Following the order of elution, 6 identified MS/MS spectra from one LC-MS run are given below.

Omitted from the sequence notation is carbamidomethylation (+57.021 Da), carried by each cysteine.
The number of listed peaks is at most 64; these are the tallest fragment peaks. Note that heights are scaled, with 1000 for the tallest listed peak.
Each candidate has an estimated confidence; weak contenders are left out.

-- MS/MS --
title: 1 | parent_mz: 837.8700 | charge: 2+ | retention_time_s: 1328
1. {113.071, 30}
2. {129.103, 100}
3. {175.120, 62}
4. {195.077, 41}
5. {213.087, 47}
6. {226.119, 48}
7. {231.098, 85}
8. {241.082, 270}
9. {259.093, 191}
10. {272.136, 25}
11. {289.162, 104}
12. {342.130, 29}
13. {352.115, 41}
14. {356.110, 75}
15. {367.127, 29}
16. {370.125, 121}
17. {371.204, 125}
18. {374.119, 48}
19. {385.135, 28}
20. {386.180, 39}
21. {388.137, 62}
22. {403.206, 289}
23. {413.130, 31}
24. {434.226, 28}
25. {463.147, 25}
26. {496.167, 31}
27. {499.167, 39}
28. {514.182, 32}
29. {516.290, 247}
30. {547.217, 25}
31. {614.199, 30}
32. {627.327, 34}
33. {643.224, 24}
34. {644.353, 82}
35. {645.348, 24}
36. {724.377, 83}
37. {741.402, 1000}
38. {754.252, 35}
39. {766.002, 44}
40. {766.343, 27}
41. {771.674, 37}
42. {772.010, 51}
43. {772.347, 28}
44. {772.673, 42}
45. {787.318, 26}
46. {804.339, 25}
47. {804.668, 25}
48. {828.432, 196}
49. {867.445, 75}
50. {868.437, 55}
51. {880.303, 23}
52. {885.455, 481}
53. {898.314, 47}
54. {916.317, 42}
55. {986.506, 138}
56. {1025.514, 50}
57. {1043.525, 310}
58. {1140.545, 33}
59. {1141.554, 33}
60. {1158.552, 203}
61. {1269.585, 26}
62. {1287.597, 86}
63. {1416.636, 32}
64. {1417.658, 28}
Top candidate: EEEEDGTGSPQLNNR
Match confidence: confident, 99%
Formula: C65H103N21O31
Fragment matches:
741.402: y6
885.455: y8
1043.525: y10
403.206: y3
241.082: b2-H2O
516.290: y4
1158.552: y11
828.432: y7
259.093: b2
986.506: y9
370.125: b3-H2O
289.162: y2
1287.597: y12
231.098: a2
724.377: y6-NH3
644.353: y5
356.110: EED-H2O internal
867.445: y8-H2O
388.137: b3
175.120: y1
868.437: y8-NH3
1025.514: y10-H2O
226.119: PQ internal
374.119: EED internal
916.317: b9-H2O
499.167: b4-H2O
386.180: y3-NH3
627.327: y5-NH3
1141.554: y11-H2O iso1
1140.545: y11-H2O
1416.636: y13
614.199: b5-H2O
434.226: y8-H2O²⁺
1269.585: y12-H2O
272.136: y2-NH3

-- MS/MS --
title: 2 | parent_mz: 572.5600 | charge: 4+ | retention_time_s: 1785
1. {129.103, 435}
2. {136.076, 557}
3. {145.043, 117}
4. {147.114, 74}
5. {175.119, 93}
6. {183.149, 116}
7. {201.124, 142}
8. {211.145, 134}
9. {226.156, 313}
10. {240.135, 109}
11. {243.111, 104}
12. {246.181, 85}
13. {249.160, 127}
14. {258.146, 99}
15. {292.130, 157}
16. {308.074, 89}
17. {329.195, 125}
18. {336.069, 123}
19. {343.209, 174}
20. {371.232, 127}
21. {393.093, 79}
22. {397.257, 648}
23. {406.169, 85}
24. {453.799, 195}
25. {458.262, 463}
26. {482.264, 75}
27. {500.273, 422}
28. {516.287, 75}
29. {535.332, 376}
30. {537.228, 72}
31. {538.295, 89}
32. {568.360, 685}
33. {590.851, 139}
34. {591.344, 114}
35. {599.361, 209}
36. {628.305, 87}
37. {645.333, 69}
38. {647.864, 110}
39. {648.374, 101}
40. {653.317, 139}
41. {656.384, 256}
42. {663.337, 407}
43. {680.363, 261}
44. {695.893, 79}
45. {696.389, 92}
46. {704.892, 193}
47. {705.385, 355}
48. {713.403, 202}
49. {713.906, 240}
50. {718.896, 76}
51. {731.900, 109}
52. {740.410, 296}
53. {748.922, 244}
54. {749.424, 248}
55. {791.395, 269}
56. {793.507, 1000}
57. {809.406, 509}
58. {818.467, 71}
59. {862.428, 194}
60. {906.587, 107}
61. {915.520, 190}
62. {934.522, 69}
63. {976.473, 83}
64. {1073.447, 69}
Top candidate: KELEYQANNQYIPKPKPAR
Match confidence: fairly confident, 90%
Formula: C103H163N29O30
Fragment matches:
793.507: y7
568.360: y5
397.257: y7²⁺
136.076: Y immonium
500.273: b4
663.337: b5
535.332: y9²⁺
226.156: PK internal
740.410: y13-NH3²⁺
791.395: b6
656.384: y11²⁺
749.424: y13²⁺ iso1
748.922: y13²⁺
713.906: y12²⁺ iso1
599.361: y10²⁺
713.403: y12²⁺
453.799: y8²⁺
862.428: b7
704.892: y12-NH3²⁺
343.209: y3
292.130: YQ internal
590.851: y10-NH3²⁺
211.145: IP internal
371.232: b3
183.149: IP-CO internal
647.864: y11-NH3²⁺
240.135: b2-H2O
906.587: y8
243.111: NQ internal
258.146: b2
175.119: y1
976.473: b8
482.264: b4-H2O
645.333: b5-H2O

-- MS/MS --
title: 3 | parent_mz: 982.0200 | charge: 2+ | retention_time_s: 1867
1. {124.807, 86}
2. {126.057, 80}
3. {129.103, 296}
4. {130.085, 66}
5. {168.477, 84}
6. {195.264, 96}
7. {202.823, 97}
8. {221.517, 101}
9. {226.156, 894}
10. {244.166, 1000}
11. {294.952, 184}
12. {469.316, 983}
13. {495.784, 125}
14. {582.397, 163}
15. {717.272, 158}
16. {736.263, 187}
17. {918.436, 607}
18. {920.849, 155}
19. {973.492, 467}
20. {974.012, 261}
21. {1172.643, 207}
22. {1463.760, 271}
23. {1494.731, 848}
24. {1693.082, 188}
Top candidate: KELEYQANNQYIPKPK
Match confidence: fairly confident, 90%
Formula: C89H139N23O27
Fragment matches:
244.166: y2
469.316: y4
226.156: y2-H2O
1494.731: b12
973.492: prec-NH3²⁺
129.103: y1-H2O
1463.760: y12
1172.643: y10
582.397: y5
130.085: y1-NH3

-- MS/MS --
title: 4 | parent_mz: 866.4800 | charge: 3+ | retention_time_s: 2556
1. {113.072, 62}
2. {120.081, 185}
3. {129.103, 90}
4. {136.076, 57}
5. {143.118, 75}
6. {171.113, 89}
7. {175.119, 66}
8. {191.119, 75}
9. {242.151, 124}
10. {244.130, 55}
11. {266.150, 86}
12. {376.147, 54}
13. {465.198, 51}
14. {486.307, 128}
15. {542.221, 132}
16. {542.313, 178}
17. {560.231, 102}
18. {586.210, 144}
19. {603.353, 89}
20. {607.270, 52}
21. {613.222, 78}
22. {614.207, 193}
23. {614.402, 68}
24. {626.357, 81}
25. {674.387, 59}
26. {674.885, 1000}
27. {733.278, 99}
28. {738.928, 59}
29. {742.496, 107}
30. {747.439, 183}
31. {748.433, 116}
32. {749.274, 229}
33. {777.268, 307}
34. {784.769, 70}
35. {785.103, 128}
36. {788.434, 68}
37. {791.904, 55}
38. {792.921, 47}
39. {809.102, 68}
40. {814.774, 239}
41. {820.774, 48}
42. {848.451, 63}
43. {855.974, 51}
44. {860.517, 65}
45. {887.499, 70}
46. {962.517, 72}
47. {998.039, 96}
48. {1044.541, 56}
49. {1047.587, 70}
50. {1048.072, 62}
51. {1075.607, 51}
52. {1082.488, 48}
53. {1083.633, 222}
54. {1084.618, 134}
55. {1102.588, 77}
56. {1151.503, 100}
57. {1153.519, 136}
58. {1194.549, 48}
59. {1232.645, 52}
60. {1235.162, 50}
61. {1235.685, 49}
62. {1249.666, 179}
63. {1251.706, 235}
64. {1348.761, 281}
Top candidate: KDLFVANVQSFPPAPEDKKPLTR
Match confidence: confident, 99%
Formula: C119H189N31O34
Fragment matches:
674.885: y12²⁺
1348.761: y12
1251.706: y11
120.081: F immonium
1249.666: b11
542.313: y9²⁺
486.307: y4
742.496: y6
998.039: y18²⁺
171.113: VA internal
603.353: b5
266.150: PPA internal
626.357: y11²⁺
1102.588: b10
143.118: VA-CO internal
962.517: y17²⁺
1047.587: y19²⁺
887.499: b8
788.434: b7
614.402: y5
175.119: y1
674.387: b6
244.130: b2
607.270: PPAPED internal
1232.645: b11-NH3
855.974: y15²⁺
1235.162: y22²⁺

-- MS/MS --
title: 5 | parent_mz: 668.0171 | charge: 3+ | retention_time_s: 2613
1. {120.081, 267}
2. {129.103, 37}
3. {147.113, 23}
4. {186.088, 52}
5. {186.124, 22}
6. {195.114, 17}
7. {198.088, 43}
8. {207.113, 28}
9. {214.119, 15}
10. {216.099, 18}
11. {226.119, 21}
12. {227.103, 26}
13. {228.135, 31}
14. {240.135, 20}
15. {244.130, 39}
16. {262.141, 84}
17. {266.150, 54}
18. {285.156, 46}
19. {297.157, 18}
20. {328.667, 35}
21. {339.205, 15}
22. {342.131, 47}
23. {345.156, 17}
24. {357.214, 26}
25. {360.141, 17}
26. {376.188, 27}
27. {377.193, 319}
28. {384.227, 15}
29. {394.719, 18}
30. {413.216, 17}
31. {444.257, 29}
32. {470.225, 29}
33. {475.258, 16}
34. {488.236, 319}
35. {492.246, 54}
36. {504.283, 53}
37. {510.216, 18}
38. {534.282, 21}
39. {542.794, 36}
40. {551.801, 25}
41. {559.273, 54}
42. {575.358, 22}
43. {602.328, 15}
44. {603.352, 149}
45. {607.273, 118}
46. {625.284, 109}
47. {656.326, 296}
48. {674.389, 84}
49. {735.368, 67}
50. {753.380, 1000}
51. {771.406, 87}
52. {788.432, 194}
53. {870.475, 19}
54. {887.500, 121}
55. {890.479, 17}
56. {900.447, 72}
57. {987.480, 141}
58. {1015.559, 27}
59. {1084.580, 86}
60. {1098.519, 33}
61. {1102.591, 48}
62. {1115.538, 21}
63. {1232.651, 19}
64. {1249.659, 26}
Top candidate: KDLFVANVQSFPPAPEDK
Match confidence: confident, 99%
Formula: C92H140N22O28
Fragment matches:
753.380: y7
377.193: y7²⁺
488.236: y4
656.326: y6
120.081: F immonium
788.432: b7
603.352: b5
987.480: y9
887.500: b8
607.273: PPAPED internal
771.406: b7-NH3
1084.580: b10-H2O
262.141: y2
674.389: b6
900.447: y8
735.368: y7-H2O
266.150: PPA internal
559.273: y5
492.246: PPAPE internal
504.283: b4
186.088: AN internal
1102.591: b10
342.131: PED internal
285.156: VAN internal
198.088: QS-H2O internal
244.130: b2
129.103: y1-H2O
542.794: b10-H2O²⁺
328.667: y6²⁺
1098.519: y10-NH3
228.135: VQ internal
444.257: b8²⁺
470.225: y4-H2O
1015.559: b9
376.188: DLF internal
227.103: b2-NH3
1249.659: b11
357.214: b3
551.801: b10²⁺
147.113: y1
186.124: NV-CO internal
575.358: a5
1115.538: y10
226.119: b2-H2O
870.475: b8-NH3
216.099: QS internal
394.719: b7²⁺
195.114: PP internal
413.216: ANVQ internal
475.258: DLFV internal
214.119: NV internal
384.227: VANV internal
339.205: b3-H2O

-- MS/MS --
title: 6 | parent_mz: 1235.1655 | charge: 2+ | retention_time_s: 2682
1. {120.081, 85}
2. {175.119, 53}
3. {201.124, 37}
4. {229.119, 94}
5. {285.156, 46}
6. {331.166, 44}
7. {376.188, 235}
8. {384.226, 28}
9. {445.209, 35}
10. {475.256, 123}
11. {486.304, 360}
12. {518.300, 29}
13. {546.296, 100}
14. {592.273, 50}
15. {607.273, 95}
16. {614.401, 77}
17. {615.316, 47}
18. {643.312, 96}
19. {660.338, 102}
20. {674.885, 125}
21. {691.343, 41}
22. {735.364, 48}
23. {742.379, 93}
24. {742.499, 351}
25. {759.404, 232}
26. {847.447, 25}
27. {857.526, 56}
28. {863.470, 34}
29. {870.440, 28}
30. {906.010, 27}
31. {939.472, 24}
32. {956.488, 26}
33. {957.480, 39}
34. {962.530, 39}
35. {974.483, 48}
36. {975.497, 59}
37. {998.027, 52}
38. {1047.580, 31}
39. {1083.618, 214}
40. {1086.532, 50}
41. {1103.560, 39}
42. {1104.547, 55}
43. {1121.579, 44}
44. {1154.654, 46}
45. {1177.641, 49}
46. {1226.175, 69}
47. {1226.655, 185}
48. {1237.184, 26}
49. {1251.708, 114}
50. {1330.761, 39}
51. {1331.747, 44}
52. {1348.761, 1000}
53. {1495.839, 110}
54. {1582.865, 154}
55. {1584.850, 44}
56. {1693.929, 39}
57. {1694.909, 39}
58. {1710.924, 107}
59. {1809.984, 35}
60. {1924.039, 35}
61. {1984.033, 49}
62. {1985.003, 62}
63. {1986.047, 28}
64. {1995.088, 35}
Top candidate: DLFVANVQSFPPAPEDKKPLTR
Match confidence: confident, 99%
Formula: C113H177N29O33
Fragment matches:
1348.761: y12
486.304: y4
742.499: y6
376.188: b3
759.404: b7
1083.618: y9
1226.655: prec-NH3²⁺
1582.865: y14
674.885: y12²⁺
475.256: b4
1251.708: y11
1495.839: y13
1710.924: y15
660.338: b6
546.296: b5
643.312: b6-NH3
607.273: PPAPED internal
229.119: b2
742.379: b7-NH3
120.081: F immonium
614.401: y5
1226.175: prec-H2O²⁺
857.526: y7
1104.547: b10-NH3
175.119: y1
998.027: y18²⁺
1984.033: b18
1177.641: y21²⁺
285.156: VAN internal
1154.654: y10
1331.747: y12-NH3
1121.579: b10
962.530: y17²⁺
1103.560: b10-H2O
957.480: b9-NH3
1330.761: y12-H2O
201.124: a2
1809.984: y16
1995.088: y18
1924.039: y17
1047.580: y19²⁺
518.300: a5
384.226: VANV internal
870.440: b8-NH3
956.488: b9-H2O
847.447: y15-NH3²⁺

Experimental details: The sample derives from Homo sapiens. Proteins were proteolysed with trypsin. Fragmentation was done with HCD.